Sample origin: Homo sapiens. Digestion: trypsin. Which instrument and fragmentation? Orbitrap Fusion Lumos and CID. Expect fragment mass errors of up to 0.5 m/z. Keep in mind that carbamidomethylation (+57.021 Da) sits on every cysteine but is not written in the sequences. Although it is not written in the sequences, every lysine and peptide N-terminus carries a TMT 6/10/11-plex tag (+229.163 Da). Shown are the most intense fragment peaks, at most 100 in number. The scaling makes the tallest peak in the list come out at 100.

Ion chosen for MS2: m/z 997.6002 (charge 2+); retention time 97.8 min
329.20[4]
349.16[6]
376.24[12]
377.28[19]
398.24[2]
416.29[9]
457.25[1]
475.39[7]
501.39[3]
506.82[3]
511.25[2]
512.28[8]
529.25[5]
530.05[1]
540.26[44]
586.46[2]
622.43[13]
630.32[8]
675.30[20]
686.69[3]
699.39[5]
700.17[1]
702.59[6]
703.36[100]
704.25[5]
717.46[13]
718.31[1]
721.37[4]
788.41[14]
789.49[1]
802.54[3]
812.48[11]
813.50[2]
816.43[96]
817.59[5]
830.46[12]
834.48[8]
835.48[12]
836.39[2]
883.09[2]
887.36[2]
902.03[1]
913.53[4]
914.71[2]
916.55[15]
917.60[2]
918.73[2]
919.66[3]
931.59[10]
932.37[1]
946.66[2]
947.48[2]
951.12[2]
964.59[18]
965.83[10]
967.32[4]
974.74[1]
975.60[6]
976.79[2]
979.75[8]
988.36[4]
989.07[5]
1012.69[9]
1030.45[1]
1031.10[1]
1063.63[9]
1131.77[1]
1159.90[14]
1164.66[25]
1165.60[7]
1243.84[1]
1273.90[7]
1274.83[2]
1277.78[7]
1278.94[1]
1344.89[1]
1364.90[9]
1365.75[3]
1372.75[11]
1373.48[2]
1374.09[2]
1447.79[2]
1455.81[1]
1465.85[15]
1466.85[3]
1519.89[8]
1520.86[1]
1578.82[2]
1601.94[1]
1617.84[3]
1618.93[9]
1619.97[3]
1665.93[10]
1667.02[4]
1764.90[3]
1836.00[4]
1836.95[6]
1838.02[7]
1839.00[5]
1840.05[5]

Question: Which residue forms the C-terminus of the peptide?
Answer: Lysine (K).

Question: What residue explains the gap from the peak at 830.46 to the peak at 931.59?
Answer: A gap of 101.13 fits threonine (T), residue mass 101.05.

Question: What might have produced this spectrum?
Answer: {"VSITSITVENVFVK": 0.99}

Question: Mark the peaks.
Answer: 376.24 -> y1, 475.39 -> y2, 622.43 -> y3, 721.37 -> y4, 835.48 -> y5, 964.59 -> y6, 1063.63 -> y7, 1164.66 -> y8, 1277.78 -> y9, 1364.90 -> y10, 1465.85 -> y11, 1578.82 -> y12, 1665.93 -> y13, 329.20 -> b1, 416.29 -> b2, 529.25 -> b3, 630.32 -> b4, 717.46 -> b5, 830.46 -> b6, 931.59 -> b7, 1372.75 -> b11, 1519.89 -> b12, 1618.93 -> b13, 703.36 -> y4-H2O, 946.66 -> y6-H2O, 1447.79 -> y11-H2O, 398.24 -> b2-H2O, 699.39 -> b5-H2O, 812.48 -> b6-H2O, 913.53 -> b7-H2O, 1012.69 -> b8-H2O, 1601.94 -> b13-NH3, 501.39 -> a3, 802.54 -> a6, 704.25 -> y4-H2O isotope, 718.31 -> b5 isotope, 813.50 -> b6-H2O isotope, 836.39 -> y5 isotope, 914.71 -> b7-H2O isotope, 1165.60 -> y8 isotope, 1278.94 -> y9 isotope, 1365.75 -> y10 isotope, 1466.85 -> y11 isotope, 1520.86 -> b12 isotope, 1619.97 -> b13 isotope, 1667.02 -> y13 isotope

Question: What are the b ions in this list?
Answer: b1, b2, b3, b4, b5, b6, b7, b11, b12 and b13.

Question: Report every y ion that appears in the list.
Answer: y1, y2, y3, y4, y5, y6, y7, y8, y9, y10, y11, y12 and y13.

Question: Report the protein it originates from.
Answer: Complement C5 (C5, P01031), residues 1563 to 1576.